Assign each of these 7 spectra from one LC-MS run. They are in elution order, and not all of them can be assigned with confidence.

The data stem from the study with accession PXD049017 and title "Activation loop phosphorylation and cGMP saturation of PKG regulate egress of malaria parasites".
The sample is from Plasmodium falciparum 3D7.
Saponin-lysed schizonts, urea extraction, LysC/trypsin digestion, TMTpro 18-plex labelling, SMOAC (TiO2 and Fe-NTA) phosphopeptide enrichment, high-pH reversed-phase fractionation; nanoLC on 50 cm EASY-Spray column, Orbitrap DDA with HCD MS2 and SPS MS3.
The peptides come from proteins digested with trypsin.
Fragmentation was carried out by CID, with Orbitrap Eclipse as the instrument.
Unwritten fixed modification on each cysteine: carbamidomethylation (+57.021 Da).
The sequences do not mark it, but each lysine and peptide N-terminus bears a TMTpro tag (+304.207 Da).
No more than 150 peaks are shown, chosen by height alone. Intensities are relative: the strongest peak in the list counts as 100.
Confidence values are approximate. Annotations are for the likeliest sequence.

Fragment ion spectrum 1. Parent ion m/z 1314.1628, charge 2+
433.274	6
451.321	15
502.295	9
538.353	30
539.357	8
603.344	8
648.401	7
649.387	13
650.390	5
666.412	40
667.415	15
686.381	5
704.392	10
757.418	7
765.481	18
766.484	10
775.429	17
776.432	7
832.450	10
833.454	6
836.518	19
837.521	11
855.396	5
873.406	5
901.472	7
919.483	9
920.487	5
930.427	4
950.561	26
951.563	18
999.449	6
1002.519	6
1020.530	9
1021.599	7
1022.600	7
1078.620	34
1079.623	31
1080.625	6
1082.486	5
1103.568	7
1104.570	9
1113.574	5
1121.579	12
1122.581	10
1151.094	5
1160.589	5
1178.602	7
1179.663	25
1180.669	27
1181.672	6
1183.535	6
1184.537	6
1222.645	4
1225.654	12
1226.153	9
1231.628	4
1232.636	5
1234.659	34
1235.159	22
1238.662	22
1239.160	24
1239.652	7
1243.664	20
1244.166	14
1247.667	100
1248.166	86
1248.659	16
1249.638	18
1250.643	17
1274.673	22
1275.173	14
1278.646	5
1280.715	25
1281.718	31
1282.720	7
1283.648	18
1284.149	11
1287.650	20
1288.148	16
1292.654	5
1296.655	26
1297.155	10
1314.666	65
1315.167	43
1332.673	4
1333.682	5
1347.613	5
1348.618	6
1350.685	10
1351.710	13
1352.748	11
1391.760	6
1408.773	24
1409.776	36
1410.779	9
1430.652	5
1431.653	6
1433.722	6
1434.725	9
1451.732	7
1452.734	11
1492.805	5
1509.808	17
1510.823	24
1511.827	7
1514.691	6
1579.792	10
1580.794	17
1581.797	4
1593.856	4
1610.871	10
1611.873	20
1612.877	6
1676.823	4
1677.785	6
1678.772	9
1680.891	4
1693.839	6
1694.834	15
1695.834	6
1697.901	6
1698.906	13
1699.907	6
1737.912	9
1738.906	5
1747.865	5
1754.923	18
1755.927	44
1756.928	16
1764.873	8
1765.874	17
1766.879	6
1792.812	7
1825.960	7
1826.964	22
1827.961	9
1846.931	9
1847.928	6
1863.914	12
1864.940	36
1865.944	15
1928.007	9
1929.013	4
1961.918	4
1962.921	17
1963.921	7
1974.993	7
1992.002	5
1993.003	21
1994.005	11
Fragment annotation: b(2) 433.27, y(1) 451.32, b(3)-H3PO4 502.30, y(2) 538.35, y(2) 13C 539.36, b(4)-H3PO4 603.34, y(3)-H2O 648.40, y(3)-NH3 649.39, y(3)-NH3 13C 650.39, y(3) 666.41, y(3) 13C 667.42, b(5)-H3PO4 704.39, y(4) 765.48, y(4) 13C 766.48, b(6)-H3PO4 775.43, b(6)-H3PO4 13C 776.43, b(7)-H3PO4 832.45, b(7)-H3PO4 13C 833.45, y(5) 836.52, y(5) 13C 837.52, b(6)-H2O 855.40, b(6) 873.41, b(8)-H3PO4 919.48, b(8)-H3PO4 13C 920.49, b(7) 930.43, y(6) 950.56, y(6) 13C 951.56, b(8)-H2O 999.45, b(9)-H3PO4 1020.53, y(7) 1021.60, y(7) 13C 1022.60, y(8) 1078.62, y(8) 13C 1079.62, y(8) 13C2 1080.63, b(10)-H3PO4 1121.58, b(10)-H3PO4 13C 1122.58, b(11)-H3PO4 1178.60, y(9) 1179.66, y(9) 13C 1180.67, y(9) 13C2 1181.67, b(12)-H3PO4 1249.64, b(12)-H3PO4 13C 1250.64, y(10) 1280.72, y(10) 13C 1281.72, y(10) 13C2 1282.72, b(12) 1347.61, b(12) 13C 1348.62, b(13)-H3PO4 1350.69, y(12) 1408.77, y(12) 13C 1409.78, y(12) 13C2 1410.78, b(13)-H2O 1430.65, b(13)-H2O 13C 1431.65, b(14)-H3PO4 1451.73, b(14)-H3PO4 13C 1452.73, y(13)-NH3 1492.81, b(16)-H3PO4 1579.79, b(16)-H3PO4 13C 1580.79, b(16)-H3PO4 13C2 1581.80, y(14)-NH3 1593.86, y(14) 1610.87, y(15)-NH3 1680.89, b(17)-H3PO4 1693.84, y(15) 1697.90, y(16)-NH3 1737.91, y(16)-NH3 13C 1738.91, y(16) 1754.92, b(18)-H3PO4 1764.87, b(18)-H3PO4 13C 1765.87, b(18)-H3PO4 13C2 1766.88, y(17) 1825.96, b(19) 1961.92, b(20)-H3PO4 1992.00
Matches:
1. GAS[Phospho]TTAGSTTGATTGANAVQSK: 80%
2. GAST[Phospho]TAGSTTGATTGANAVQSK: 15%
The site of the modification is ambiguous.

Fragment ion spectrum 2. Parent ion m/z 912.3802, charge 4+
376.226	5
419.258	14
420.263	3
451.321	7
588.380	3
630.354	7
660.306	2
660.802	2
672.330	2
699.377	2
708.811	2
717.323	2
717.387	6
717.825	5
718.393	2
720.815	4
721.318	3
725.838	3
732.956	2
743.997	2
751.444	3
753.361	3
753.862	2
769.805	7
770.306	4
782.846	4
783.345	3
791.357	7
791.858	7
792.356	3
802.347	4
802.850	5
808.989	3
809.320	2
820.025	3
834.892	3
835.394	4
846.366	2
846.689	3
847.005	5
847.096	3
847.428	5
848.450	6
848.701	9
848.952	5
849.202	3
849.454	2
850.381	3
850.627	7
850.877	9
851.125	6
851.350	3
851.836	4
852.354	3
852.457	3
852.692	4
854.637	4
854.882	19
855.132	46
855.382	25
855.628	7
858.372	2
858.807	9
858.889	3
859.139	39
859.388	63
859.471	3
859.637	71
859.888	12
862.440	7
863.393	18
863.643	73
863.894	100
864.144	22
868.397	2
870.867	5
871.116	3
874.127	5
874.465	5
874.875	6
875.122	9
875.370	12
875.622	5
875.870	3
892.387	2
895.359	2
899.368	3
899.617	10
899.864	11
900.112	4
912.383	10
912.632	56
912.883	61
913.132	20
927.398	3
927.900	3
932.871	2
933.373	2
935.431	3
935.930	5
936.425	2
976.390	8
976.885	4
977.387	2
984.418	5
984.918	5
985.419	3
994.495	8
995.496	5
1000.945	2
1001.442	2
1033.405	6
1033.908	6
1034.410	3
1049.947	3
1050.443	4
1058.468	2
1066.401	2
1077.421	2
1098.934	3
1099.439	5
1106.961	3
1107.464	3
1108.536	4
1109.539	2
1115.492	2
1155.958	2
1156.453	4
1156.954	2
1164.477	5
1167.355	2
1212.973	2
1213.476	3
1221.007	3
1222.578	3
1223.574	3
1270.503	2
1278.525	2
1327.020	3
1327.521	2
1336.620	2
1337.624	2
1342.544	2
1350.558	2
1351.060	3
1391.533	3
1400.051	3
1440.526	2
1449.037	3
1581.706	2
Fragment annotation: y(3)++ 376.23, b(1) 419.26, b(1) 13C 420.26, y(1) 451.32, y(2) 588.38, b(3) 630.35, b(4)-H2O 699.38, b(4) 717.39, b(4) 13C 718.39, y(9)-H3PO4++ 720.82, y(9)-H3PO4++ 13C 721.32, y(14)+++ 732.96, y(3) 751.44, y(9)++ 769.81, y(9)++ 13C 770.31, y(10)-H3PO4++ 802.35, y(10)-H3PO4++ 13C 802.85, y(16)+++ 808.99, y(16)+++ 13C 809.32, y(17)+++ 847.01, b(5)-H2O 862.44, p++++ 912.38, y(12)-H3PO4++ 927.40, y(12)-H3PO4++ 13C 927.90, y(11)++ 932.87, y(11)++ 13C 933.37, y(12)++ 976.39, y(12)++ 13C 976.89, y(12)++ 13C2 977.39, y(13)-H3PO4++ 984.42, y(13)-H3PO4++ 13C 984.92, y(13)-H3PO4++ 13C2 985.42, b(6) 994.50, b(6) 13C 995.50, y(13)++ 1033.41, y(13)++ 13C 1033.91, y(13)++ 13C2 1034.41, y(14)-H3PO4++ 1049.95, y(14)-H3PO4++ 13C 1050.44, y(14)++ 1098.93, y(14)++ 13C 1099.44, y(15)-H3PO4++ 1106.96, y(15)-H3PO4++ 13C 1107.46, b(7) 1108.54, b(7) 13C 1109.54, y(15)++ 1155.96, y(15)++ 13C 1156.45, y(15)++ 13C2 1156.95, y(16)++ 1212.97, y(16)++ 13C 1213.48, y(17)-H3PO4++ 1221.01, b(8) 1222.58, b(8) 13C 1223.57, y(18)++ 1327.02, y(18)++ 13C 1327.52, b(9) 1336.62, b(9) 13C 1337.62, b(11) 1581.71
Matches:
1. NPNSYNNNNNMNSYYS[Phospho]HNS[Phospho]SDYHK: 35%
2. NPNSYNNNNNMNSYYS[Phospho]HNSS[Phospho]DYHK: 35%
3. NPNSYNNNNNMNSYYSHNS[Phospho]S[Phospho]DYHK: 25%
The site of the modification is ambiguous.

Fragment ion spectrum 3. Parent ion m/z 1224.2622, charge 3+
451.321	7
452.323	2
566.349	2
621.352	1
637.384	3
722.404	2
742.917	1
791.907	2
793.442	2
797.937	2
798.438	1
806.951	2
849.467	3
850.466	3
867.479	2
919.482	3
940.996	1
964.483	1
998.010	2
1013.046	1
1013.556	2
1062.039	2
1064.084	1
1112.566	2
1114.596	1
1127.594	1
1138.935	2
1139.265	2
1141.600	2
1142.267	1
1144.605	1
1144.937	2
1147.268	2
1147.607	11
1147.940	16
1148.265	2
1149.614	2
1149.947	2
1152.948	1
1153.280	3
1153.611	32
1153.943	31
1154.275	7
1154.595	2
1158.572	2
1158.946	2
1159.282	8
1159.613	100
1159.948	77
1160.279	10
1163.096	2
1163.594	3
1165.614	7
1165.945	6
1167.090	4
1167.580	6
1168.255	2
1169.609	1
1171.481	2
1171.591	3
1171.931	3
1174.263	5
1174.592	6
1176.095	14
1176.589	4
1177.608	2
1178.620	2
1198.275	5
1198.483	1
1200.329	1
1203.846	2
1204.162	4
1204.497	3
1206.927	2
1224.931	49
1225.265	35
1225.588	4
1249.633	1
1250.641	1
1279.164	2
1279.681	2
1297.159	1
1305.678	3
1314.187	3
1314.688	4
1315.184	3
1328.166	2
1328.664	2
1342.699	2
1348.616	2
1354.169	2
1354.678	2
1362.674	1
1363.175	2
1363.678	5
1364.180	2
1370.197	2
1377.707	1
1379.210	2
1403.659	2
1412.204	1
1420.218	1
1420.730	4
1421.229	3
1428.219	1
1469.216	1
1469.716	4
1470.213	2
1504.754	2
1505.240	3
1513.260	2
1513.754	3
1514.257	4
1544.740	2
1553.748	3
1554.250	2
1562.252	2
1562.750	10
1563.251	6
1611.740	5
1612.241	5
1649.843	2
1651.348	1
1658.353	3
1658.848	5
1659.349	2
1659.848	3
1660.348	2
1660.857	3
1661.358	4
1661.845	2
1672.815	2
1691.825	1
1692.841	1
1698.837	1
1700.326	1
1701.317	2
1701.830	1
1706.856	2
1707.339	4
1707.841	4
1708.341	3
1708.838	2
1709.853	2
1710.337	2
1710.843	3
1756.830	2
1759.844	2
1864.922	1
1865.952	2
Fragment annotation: y(1) 451.32, y(1) 13C 452.32, y(2) 566.35, b(4) 621.35, y(3) 637.38, b(5) 722.40, b(6) 793.44, y(5)-H2O 849.47, b(7) 850.47, y(5) 867.48, b(8)-H3PO4 919.48, b(12)-H3PO4 1249.63, b(12)-H3PO4 13C 1250.64
Matches:
1. GASTTAGS[Phospho]TTGATTGANAVQS[Phospho]KDETADK: 25%
2. GASTTAGS[Phospho]TTGATTGANAVQSKDET[Phospho]ADK: 10%
3. GASTTAGST[Phospho]TGATTGANAVQS[Phospho]KDETADK: 10%
4. GASTTAGSTT[Phospho]GATTGANAVQS[Phospho]KDETADK: 5%
The site of the modification is ambiguous.

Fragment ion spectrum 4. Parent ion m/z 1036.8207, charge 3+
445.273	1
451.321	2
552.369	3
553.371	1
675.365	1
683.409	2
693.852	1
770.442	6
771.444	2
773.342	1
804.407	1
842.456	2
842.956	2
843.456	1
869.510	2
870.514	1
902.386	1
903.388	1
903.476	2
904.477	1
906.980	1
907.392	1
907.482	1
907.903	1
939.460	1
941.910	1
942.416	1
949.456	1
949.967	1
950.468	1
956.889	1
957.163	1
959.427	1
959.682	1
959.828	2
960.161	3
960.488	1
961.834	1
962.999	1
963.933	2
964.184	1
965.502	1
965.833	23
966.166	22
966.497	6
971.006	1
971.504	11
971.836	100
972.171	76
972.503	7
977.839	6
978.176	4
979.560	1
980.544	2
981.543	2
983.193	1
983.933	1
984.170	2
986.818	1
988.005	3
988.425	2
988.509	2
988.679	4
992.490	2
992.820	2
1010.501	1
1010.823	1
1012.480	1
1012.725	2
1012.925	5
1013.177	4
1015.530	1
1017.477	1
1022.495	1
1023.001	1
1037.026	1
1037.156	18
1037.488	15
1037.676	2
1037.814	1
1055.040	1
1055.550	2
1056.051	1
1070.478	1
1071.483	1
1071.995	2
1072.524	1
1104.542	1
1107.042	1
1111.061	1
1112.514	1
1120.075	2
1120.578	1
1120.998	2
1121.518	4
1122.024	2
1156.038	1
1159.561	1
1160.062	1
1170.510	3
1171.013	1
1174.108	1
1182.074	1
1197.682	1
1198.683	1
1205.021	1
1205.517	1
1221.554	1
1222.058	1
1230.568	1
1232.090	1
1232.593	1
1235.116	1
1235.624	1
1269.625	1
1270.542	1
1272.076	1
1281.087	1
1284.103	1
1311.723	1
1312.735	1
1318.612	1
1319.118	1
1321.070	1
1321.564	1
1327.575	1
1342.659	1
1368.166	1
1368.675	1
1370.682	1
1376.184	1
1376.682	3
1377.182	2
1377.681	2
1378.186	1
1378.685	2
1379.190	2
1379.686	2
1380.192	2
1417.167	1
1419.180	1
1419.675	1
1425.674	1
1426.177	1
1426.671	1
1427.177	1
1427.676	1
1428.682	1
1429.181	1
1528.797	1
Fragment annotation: b(2)-H3PO4 445.27, y(1) 451.32, y(2) 552.37, y(2) 13C 553.37, b(4)-H3PO4 675.37, y(3) 683.41, y(4) 770.44, y(4) 13C 771.44, b(4) 773.34, b(5)-H3PO4 804.41, y(12)++ 842.46, y(12)++ 13C 842.96, y(12)++ 13C2 843.46, y(5) 869.51, y(5) 13C 870.51, b(5) 902.39, b(5) 13C 903.39, b(6)-H3PO4 903.48, b(6)-H3PO4 13C 904.48, y(13)++ 906.98, y(13)++ 13C 907.48, y(14)++ 971.01, y(6)-H2O 979.56, y(6)-NH3 980.54, y(6)-NH3 13C 981.54, b(7)-H3PO4 1070.48, b(16)-H3PO4++ 1071.48, y(17)-H2O++ 1159.56, y(17)-H2O++ 13C 1160.06, y(8) 1197.68, y(8) 13C 1198.68, b(18)-NH3++ 1205.02, b(18)-NH3++ 13C 1205.52, b(19)-NH3++ 1270.54, y(9) 1311.72, y(9) 13C 1312.74, b(20)-NH3++ 1321.07, b(20)-NH3++ 13C 1321.56, b(9)-H3PO4 1327.58
Matches:
1. AS[Phospho]TEEVS[Phospho]QERSENSIQVSMTK: 55%
2. AST[Phospho]EEVS[Phospho]QERSENSIQVSMTK: 30%
The site of the modification is ambiguous.

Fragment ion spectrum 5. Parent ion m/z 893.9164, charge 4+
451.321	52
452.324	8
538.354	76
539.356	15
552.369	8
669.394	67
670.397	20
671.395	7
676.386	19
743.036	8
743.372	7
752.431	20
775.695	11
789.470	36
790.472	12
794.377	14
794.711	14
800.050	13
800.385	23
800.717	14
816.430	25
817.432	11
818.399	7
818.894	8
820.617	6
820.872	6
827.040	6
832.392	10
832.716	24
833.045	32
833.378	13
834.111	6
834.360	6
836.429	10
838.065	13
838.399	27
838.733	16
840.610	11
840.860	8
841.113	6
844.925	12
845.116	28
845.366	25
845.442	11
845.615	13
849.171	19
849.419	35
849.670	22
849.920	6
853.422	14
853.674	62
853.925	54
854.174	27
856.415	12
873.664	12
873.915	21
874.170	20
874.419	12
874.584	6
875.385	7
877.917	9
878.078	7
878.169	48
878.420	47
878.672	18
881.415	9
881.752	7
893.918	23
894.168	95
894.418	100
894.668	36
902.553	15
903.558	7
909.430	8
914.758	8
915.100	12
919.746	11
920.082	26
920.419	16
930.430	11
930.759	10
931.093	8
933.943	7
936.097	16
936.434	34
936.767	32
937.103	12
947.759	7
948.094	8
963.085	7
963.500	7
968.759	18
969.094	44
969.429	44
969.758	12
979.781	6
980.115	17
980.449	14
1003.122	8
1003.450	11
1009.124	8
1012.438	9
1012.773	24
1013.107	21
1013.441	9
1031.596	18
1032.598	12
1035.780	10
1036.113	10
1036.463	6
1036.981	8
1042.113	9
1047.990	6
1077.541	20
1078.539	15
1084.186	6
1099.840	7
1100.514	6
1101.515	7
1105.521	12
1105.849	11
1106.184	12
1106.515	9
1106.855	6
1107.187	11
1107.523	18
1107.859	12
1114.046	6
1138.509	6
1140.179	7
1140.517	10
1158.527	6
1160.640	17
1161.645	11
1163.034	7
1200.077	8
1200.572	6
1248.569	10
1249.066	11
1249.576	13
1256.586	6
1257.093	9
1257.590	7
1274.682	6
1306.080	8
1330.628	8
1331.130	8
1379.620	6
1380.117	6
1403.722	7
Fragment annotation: y(1) 451.32, y(1) 13C 452.32, y(2) 538.35, y(2) 13C 539.36, y(3) 669.39, y(3) 13C 670.40, y(3) 13C2 671.40, b(3) 676.39, y(4)-CH4SO 752.43, b(4) 789.47, b(4) 13C 790.47, y(4) 816.43, y(4) 13C 817.43, y(11)++ 818.40, y(11)++ 13C 818.89, b(18)+++ 832.72, b(18)+++ 13C 833.05, b(18)+++ 13C2 833.38, y(12)-H2O++ 873.92, y(12)-H2O++ 13C 874.42, p-CH4SO++++ 877.92, p++++ 893.92, p++++ 13C 894.17, p++++ 13C2 894.42, p++++ 13C3 894.67, b(5) 902.55, b(5) 13C 903.56, b(20)+++ 919.75, b(20)+++ 13C 920.08, b(20)+++ 13C2 920.42, y(5) 963.50, b(21)+++ 968.76, b(21)+++ 13C 969.09, b(21)+++ 13C2 969.43, b(21)+++ 13C3 969.76, b(22)+++ 1012.44, b(22)+++ 13C 1012.77, b(22)+++ 13C2 1013.11, b(22)+++ 13C3 1013.44, b(6) 1031.60, b(6) 13C 1032.60, y(6) 1077.54, y(6) 13C 1078.54, b(7) 1160.64, b(7) 13C 1161.65, b(18)++ 1248.57, b(18)++ 13C 1249.07, b(18)++ 13C2 1249.58, b(19)-H3PO4++ 1256.59, b(19)-H3PO4++ 13C 1257.09, b(19)-H3PO4++ 13C2 1257.59, b(8) 1274.68, b(9) 1403.72
Matches:
1. LEEIIEENES[Phospho]HTERTEGDNFM[Oxidation]MSK: 75%
2. LEEIIEENESHTERT[Phospho]EGDNFM[Oxidation]MSK: 10%
3. LEEIIEENESHT[Phospho]ERTEGDNFM[Oxidation]MSK: 10%
The site of the modification is ambiguous.

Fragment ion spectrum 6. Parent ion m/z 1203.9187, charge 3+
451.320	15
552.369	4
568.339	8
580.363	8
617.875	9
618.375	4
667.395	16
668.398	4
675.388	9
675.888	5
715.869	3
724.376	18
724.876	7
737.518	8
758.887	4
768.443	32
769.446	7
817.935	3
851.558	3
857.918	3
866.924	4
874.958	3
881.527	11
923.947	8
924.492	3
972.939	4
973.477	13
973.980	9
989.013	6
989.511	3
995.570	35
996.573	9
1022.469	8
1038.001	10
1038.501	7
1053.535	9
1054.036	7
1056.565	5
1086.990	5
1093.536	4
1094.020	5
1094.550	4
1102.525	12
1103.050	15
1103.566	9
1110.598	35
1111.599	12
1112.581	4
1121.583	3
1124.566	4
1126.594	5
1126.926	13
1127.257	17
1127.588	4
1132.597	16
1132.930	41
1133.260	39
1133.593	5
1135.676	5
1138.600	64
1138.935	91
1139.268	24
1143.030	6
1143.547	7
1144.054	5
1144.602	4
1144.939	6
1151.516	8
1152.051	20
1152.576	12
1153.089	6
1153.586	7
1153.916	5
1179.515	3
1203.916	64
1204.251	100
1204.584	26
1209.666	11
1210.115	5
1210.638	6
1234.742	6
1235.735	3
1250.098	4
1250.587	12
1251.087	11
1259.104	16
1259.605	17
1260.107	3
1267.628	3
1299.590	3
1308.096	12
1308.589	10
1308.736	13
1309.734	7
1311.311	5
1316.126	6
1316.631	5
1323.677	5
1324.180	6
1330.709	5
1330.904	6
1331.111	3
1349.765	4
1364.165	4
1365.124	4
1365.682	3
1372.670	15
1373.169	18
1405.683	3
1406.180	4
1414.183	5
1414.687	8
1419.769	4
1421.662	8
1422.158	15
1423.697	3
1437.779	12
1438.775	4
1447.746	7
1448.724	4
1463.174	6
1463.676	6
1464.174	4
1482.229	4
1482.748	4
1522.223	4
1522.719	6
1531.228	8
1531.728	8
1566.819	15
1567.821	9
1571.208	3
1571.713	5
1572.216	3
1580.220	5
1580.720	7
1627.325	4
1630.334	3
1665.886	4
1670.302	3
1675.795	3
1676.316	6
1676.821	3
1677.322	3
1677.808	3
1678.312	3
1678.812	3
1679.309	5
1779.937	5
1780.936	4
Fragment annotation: y(1) 451.32, b(5)-H3PO4++ 568.34, y(2) 580.36, b(6)-H3PO4++ 617.88, b(6)-H3PO4++ 13C 618.38, y(3) 667.40, y(3) 13C 668.40, b(7)-H3PO4++ 675.39, b(7)-H3PO4++ 13C 675.89, b(7)-NH3++ 715.87, b(7)++ 724.38, b(7)++ 13C 724.88, b(1) 737.52, b(8)-H3PO4++ 758.89, y(4) 768.44, y(4) 13C 769.45, b(2) 851.56, b(10)-H3PO4++ 866.92, y(5) 881.53, b(11)-H3PO4++ 923.95, b(11)++ 972.94, b(12)-H3PO4++ 973.48, b(12)-H3PO4++ 13C 973.98, y(6) 995.57, y(6) 13C 996.57, b(12)++ 1022.47, b(13)-H3PO4++ 1038.00, b(13)-H3PO4++ 13C 1038.50, b(13)++ 1086.99, b(14)-H3PO4++ 1102.53, y(7) 1110.60, y(7) 13C 1111.60, b(5)-H3PO4 1135.68, b(14)++ 1151.52, b(15)-H3PO4++ 1152.05, p+++ 1203.92, p+++ 13C 1204.25, p+++ 13C2 1204.58, y(8) 1209.67, b(6)-H3PO4 1234.74, b(6)-H3PO4 13C 1235.74, b(16)++ 1250.59, b(16)++ 13C 1251.09, b(17)-H3PO4++ 1259.10, b(17)-H3PO4++ 13C 1259.61, b(17)-H3PO4++ 13C2 1260.11, b(17)-NH3++ 1299.59, b(17)++ 1308.10, b(17)++ 13C 1308.59, y(9) 1308.74, y(9) 13C 1309.73, b(18)-H3PO4++ 1316.13, b(18)-H3PO4++ 13C 1316.63, y(21)-H3PO4++ 1331.11, b(7)-H3PO4 1349.77, b(18)++ 1365.12, b(19)-H3PO4++ 1372.67, b(19)-H3PO4++ 13C 1373.17, y(10)-H2O 1419.77, b(19)++ 1421.66, b(19)++ 13C 1422.16, y(10) 1437.78, y(10) 13C 1438.78, b(7) 1447.75, b(20)-H2O++ 1463.17, b(20)-H2O++ 13C 1463.68, b(20)-H2O++ 13C2 1464.17, b(22)-H3PO4++ 1531.23, b(22)-H3PO4++ 13C 1531.73, y(11) 1566.82, y(11) 13C 1567.82, b(22)-H2O++ 1571.21, b(22)-H2O++ 13C 1571.71, b(22)-H2O++ 13C2 1572.22, b(22)++ 1580.22, b(22)++ 13C 1580.72, y(12) 1665.89, y(13) 1779.94, y(13) 13C 1780.94
Matches:
1. KNSNT[Phospho]VDS[Phospho]SENVEEVVDNLTSEK: 60%
2. KNS[Phospho]NTVDS[Phospho]SENVEEVVDNLTSEK: 35%
The site of the modification is ambiguous.

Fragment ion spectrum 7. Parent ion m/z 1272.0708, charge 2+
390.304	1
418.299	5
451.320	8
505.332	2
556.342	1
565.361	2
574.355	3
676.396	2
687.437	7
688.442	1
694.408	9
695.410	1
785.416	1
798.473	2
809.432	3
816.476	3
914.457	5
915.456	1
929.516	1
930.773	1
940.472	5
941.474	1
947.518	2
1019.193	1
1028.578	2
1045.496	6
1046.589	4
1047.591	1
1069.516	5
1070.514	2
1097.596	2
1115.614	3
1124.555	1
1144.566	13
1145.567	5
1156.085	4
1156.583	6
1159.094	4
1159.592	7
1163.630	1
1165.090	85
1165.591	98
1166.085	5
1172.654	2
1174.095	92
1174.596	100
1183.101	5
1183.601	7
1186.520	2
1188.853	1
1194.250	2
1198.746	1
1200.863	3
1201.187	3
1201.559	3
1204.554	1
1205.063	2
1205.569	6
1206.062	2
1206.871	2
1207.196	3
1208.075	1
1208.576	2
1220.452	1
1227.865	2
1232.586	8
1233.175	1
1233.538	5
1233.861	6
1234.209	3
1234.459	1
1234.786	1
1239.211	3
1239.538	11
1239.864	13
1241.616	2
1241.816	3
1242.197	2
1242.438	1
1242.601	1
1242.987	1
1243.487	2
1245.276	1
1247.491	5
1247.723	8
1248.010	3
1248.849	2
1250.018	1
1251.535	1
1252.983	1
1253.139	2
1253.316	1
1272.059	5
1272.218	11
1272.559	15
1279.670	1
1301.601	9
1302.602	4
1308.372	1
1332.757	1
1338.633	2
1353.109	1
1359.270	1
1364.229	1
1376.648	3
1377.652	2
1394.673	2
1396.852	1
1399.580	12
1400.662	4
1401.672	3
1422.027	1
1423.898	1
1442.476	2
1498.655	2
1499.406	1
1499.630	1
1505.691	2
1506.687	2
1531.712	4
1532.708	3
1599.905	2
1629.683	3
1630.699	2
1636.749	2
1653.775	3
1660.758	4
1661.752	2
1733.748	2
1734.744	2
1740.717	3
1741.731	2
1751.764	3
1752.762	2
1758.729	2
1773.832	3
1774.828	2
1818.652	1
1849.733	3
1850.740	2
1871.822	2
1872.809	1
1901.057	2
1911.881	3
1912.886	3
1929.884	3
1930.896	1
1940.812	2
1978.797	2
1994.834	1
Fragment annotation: a(1) 390.30, b(1) 418.30, y(1) 451.32, b(2) 505.33, y(2) 565.36, b(3)-H3PO4 574.36, y(3)-H2O 676.40, b(4)-H3PO4 687.44, b(4)-H3PO4 13C 688.44, y(3) 694.41, y(3) 13C 695.41, b(4) 785.42, y(4) 809.43, b(5)-H3PO4 816.48, b(5) 914.46, b(5) 13C 915.46, y(5) 940.47, y(5) 13C 941.47, b(6)-H3PO4 947.52, b(6) 1045.50, b(7)-H3PO4 1046.59, b(7)-H3PO4 13C 1047.59, y(6) 1069.52, y(6) 13C 1070.51, b(7) 1144.57, b(7) 13C 1145.57, y(7) 1232.59, y(8)-H3PO4 1301.60, y(8)-H3PO4 13C 1302.60, b(9)-H3PO4 1376.65, b(9)-H3PO4 13C 1377.65, y(8) 1399.58, y(9)-H3PO4 1400.66, y(9)-H3PO4 13C 1401.67, y(9) 1498.66, b(10)-H3PO4 1505.69, b(10)-H3PO4 13C 1506.69, y(10)-H3PO4 1531.71, y(10)-H3PO4 13C 1532.71, y(10) 1629.68, y(10) 13C 1630.70, b(11)-H3PO4 1636.75, y(11)-H3PO4 1660.76, y(11)-H3PO4 13C 1661.75, y(11)-H2O 1740.72, y(11)-H2O 13C 1741.73, b(12)-H3PO4 1751.76, b(12)-H3PO4 13C 1752.76, y(11) 1758.73, y(12)-H3PO4 1773.83, y(12)-H3PO4 13C 1774.83, b(12) 1849.73, b(12) 13C 1850.74, y(12) 1871.82, y(12) 13C 1872.81, b(13) 1978.80, b(14)-H3PO4 1994.83
Matches:
1. ISS[Phospho]IEMVS[Phospho]YEMDENK: 95%